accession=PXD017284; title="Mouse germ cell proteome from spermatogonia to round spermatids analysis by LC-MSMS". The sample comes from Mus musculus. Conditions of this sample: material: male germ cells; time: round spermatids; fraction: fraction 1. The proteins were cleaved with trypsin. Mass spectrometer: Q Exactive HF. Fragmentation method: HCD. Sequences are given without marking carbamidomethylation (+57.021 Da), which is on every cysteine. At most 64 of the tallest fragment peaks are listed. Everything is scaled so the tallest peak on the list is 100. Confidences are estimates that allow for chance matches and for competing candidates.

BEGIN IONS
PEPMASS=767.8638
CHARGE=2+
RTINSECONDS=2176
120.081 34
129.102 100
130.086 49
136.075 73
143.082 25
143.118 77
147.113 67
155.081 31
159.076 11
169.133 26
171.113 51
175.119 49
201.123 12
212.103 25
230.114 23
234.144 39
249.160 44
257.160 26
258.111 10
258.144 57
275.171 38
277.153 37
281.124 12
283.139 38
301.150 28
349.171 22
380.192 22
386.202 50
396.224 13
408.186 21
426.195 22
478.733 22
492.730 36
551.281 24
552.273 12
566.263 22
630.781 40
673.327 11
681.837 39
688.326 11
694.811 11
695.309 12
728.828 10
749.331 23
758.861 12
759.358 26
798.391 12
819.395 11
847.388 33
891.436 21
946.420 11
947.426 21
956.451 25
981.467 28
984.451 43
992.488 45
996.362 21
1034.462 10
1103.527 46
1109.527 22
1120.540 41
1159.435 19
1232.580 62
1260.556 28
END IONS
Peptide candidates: unknown